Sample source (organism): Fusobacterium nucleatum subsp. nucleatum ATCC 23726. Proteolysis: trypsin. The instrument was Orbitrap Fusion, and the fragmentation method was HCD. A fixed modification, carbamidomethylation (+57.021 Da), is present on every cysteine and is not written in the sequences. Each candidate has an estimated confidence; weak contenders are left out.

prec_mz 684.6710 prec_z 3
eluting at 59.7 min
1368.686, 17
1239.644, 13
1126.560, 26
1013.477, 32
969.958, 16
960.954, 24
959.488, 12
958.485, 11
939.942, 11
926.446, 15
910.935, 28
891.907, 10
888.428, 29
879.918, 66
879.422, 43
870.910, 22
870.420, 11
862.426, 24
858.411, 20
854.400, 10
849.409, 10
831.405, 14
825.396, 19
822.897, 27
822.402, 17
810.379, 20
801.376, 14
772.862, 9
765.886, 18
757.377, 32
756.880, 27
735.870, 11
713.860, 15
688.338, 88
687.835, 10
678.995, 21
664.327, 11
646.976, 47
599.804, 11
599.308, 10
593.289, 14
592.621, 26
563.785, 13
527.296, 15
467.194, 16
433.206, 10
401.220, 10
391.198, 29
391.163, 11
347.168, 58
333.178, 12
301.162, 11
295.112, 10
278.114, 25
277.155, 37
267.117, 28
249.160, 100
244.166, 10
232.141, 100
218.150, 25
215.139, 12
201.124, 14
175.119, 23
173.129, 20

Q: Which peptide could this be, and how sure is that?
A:
  LYNMSVEEREQLGRN(+0.98)GR: 99%

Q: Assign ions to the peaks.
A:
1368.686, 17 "unknown"
1239.644, 13 "unknown"
1126.560, 26 "unknown"
1013.477, 32 "unknown"
969.958, 16 "y16++"
960.954, 24 "y16-H2O++"
959.488, 12 "unknown"
958.485, 11 "unknown"
939.942, 11 "unknown"
926.446, 15 "unknown"
910.935, 28 "b15++"
891.907, 10 "unknown"
888.428, 29 "y15++"
879.918, 66 "y15-NH3++"
879.422, 43 "y15-H2O++"
870.910, 22 "unknown"
870.420, 11 "unknown"
862.426, 24 "unknown"
858.411, 20 "unknown"
854.400, 10 "unknown"
849.409, 10 "unknown"
831.405, 14 "y14++"
825.396, 19 "unknown"
822.897, 27 "y14-NH3++"
822.402, 17 "y14-H2O++"
810.379, 20 "unknown"
801.376, 14 "unknown"
772.862, 9 "unknown"
765.886, 18 "y13++"
757.377, 32 "y13-NH3++"
756.880, 27 "y13-H2O++"
735.870, 11 "unknown"
713.860, 15 "y12-NH3++"
688.338, 88 "unknown"
687.835, 10 "unknown"
678.995, 21 "precursor-NH3+++"
664.327, 11 "y11-NH3++"
646.976, 47 "y16+++"
599.804, 11 "y10-NH3++"
599.308, 10 "y10-H2O++"
593.289, 14 "unknown"
592.621, 26 "y15+++"
563.785, 13 "unknown"
527.296, 15 "int(REQL)"
467.194, 16 "unknown"
433.206, 10 "unknown"
401.220, 10 "y7++"
391.198, 29 "b3"
391.163, 11 "unknown"
347.168, 58 "y3"
333.178, 12 "unknown"
301.162, 11 "unknown"
295.112, 10 "unknown"
278.114, 25 "int(YN)"
277.155, 37 "b2"
267.117, 28 "unknown"
249.160, 100 "a2"
244.166, 10 "unknown"
232.141, 100 "y2"
218.150, 25 "unknown"
215.139, 12 "unknown"
201.124, 14 "unknown"
175.119, 23 "y1"
173.129, 20 "unknown"